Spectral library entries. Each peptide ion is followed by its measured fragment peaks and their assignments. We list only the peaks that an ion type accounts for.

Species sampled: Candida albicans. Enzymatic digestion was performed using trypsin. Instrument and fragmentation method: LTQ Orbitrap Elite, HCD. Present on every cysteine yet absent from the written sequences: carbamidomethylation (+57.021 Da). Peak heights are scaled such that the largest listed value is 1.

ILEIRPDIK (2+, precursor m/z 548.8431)
129.10=0.69 y1-H2O+
130.09=0.56 y1-NH3+
147.11=0.86 y1+
199.18=0.91 a2+
215.14=0.07 int. LE-CO
227.18=0.30 b2+
242.19=0.08 y2-H2O+
243.14=0.07 int. LE
260.20=0.74 y2+
356.22=0.07 b3+
472.28=0.07 y4+
482.27=0.10 int. IRPD
492.30=0.11 y8++
625.40=0.07 b5+
628.38=0.07 y5+
741.47=0.30 y6+
837.49=1.00 b7+
852.50=0.10 y7-H2O+
870.51=0.78 y7+
983.59=0.52 y8+
Chance of being right: 0.99

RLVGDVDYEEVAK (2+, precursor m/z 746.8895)
102.06=0.57 imm. E
129.10=0.79 y1-H2O+
130.09=0.44 y1-NH3+
136.08=0.58 imm. Y
147.11=1.00 y1+
200.14=0.15 y2-H2O+
201.12=0.21 y2-NH3+
218.15=0.84 y2+
229.12=0.14 int. EV
259.09=0.10 int. EE
317.22=0.32 y3+
446.26=0.13 y4+
524.26=0.13 b9++
541.31=0.35 b5+
738.38=0.25 y6+
755.41=0.76 b7+
918.47=0.30 b8+
1047.52=0.44 b9+
1148.56=0.17 a10+
1176.56=0.88 b10+
1247.64=0.15 a11+
1275.63=0.23 b11+
1318.67=0.12 y12-H2O+
1346.67=0.19 b12+
Chance of being right: 0.99

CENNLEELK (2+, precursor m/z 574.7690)
102.06=0.25 imm. E
129.10=0.94 y1-H2O+
130.09=0.48 y1-NH3+
133.04=0.45 a1+
147.11=1.00 y1+
242.19=0.13 y2-H2O+
260.20=0.84 y2+
262.09=0.38 a2+
290.08=0.18 b2+
371.23=0.13 y3-H2O+
518.29=0.19 y4+
859.46=0.24 y7+
Chance of being right: 0.99